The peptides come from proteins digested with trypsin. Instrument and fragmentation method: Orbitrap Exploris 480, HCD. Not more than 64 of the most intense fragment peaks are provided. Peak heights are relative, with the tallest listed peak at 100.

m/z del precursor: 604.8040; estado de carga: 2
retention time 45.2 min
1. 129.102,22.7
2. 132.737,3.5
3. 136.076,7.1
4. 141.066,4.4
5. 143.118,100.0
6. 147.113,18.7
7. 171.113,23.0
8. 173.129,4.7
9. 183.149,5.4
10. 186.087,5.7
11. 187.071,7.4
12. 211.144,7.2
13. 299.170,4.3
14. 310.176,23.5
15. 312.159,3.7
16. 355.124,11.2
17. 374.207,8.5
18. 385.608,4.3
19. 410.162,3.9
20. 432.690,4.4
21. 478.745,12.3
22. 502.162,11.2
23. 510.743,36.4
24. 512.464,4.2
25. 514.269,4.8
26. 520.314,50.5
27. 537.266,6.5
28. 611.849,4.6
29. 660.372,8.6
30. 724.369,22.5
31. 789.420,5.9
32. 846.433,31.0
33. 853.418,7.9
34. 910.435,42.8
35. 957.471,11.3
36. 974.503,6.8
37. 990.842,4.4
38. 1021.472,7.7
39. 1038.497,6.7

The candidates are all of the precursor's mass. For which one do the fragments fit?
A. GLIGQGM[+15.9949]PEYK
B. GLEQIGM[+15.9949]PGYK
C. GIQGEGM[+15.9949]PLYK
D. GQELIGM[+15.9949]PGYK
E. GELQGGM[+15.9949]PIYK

C, peptide GIQGEGM[+15.9949]PLYK. Compare the matched b and y ions: 4 for A, 4 for B, 9 for C, 3 for D and 5 for E.

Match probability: 0.99
Peak annotations: 147.113 = y1; 310.176 = y2; 520.314 = y4; 724.369 = y6; 853.418 = y7; 910.435 = y8; 1038.497 = y9; 171.113 = b2; 299.170 = b3; 129.102 = y1-H2O; 660.372 = y6-CH4SO; 846.433 = y8-CH4SO; 1021.472 = y9-NH3; 510.743 = y9-H2O²⁺; 143.118 = a2; 183.149 = internal PL-CO; 186.087 = internal QG; 187.071 = internal GE; 211.144 = internal PL; 374.207 = internal PLY; 136.076 = immonium Y